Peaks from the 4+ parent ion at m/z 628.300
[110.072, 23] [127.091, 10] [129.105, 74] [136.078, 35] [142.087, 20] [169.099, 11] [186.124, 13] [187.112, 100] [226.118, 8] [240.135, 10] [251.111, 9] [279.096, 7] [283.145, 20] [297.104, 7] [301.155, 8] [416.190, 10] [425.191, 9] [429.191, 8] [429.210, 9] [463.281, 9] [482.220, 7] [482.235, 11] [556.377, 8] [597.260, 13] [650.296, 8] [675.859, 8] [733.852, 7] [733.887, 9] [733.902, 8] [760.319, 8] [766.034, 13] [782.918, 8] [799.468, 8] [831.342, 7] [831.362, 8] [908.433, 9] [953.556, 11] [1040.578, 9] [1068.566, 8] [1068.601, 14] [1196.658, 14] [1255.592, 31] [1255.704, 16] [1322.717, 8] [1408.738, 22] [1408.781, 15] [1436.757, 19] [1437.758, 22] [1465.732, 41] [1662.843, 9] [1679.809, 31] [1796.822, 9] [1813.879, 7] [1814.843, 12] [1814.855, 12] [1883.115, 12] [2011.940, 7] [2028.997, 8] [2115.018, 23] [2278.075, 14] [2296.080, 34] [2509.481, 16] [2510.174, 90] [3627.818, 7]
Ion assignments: y2+ (297.10), y3+ (425.19), y4+ (482.22), y5+ (597.26), y6+ (760.32), y7+ (831.34), y7++ (416.19), y15+ (1813.88), y20+ (2296.08), y20+++ (766.03), b15+ (1679.81), b18+ (2029.00), y2-H2O+ (279.10), y15-NH3+ (1796.82), y20-H2O+ (2278.08), b12-H2O+ (1255.70), b15-NH3+ (1662.84), b18-NH3+ (2011.94), a2+ (187.11), precursor++ (1255.59), precursor+ (2510.17), internal DGK (301.16), immonium H (110.07), immonium Y (136.08), y15+ iso1 (1814.86)
Hits:
#1 DVGPDGRLLRGHDQYAYDGKDY - 0.90
PTMs: none; Chemical formula: C109H160N32O37; Calculated mass: 2509.1622 Da; Bond coverage: 8 of 21; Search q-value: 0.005; From protein: HLA class I histocompatibility antigen, B alpha chain (HLA-B, P01889); Position in protein: 126-147; Measured neutral mass: 2509.171 Da; Order not fixed by the main ion series: D1-V2, G3-R7, L8-Y15, D21-Y22

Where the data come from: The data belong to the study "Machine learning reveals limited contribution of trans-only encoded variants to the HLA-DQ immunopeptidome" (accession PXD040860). The material is from Homo sapiens. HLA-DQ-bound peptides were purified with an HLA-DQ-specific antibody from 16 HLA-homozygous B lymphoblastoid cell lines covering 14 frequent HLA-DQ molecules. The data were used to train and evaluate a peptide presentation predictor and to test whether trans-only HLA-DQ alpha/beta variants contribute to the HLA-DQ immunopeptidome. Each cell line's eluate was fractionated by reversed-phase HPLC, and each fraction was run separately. Sample conditions: run type: fraction series; strain: IHW09100; material: HLA-homozygous B lymphoblastoid cells; medium: RPMI with 15% fetal bovine serum and sodium pyruvate; extract: HLA-DQ-bound peptides (SPVL3 antibody affinity eluate); fraction: RP-HPLC fraction 20. No protease was added before measurement. The instrument used was TripleTOF 5600.